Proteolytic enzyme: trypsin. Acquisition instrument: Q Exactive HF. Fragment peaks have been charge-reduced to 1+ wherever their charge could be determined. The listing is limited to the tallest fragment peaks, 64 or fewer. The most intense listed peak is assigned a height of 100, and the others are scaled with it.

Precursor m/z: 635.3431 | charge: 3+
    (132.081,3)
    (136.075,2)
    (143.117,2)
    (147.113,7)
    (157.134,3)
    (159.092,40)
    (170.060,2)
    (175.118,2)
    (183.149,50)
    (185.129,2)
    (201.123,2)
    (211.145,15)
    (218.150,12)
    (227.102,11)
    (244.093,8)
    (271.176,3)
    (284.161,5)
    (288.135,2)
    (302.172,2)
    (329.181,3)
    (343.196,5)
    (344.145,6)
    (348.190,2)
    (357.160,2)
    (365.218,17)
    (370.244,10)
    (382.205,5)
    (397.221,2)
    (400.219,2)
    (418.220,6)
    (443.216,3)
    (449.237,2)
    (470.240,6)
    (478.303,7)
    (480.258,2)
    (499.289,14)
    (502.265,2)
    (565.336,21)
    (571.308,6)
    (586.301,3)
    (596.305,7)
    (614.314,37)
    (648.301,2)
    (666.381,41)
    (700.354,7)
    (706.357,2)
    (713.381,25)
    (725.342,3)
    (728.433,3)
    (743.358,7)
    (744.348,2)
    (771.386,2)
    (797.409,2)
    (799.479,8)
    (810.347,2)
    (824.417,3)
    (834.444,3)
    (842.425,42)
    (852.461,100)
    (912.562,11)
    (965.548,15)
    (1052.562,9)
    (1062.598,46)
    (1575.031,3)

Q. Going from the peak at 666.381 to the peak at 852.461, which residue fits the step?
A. Observed 186.080, residue mass 186.079, matched to tryptophan (W).

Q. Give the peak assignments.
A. 147.113 = y1, 218.150 = y2, 365.218 = y3, 478.303 = y4, 565.336 = y5, 666.381 = y6, 852.461 = y7, 965.548 = y8, 1062.598 = y9, 271.176 = b3, 370.244 = b4, 499.289 = b5, 614.314 = b6, 713.381 = b7, 842.425 = b8, 470.240 = b9^2, 1052.562 = b10, 201.123 = y2-NH3, 348.190 = y3-NH3, 834.444 = y7-H2O, 418.220 = y7-NH3^2, 596.305 = b6-H2O, 824.417 = b8-H2O, 183.149 = internal PI-CO, 211.145 = internal PI, 227.102 = internal EP, 284.161 = internal TSL-H2O, 288.135 = internal WT, 302.172 = internal TSL, 344.145 = internal VED, 397.221 = internal PIW, 443.216 = internal VEDV, 449.237 = internal TSLF, 159.092 = imm W

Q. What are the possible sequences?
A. AAKVEDVEPIWTSLFAK (almost certain, 99%)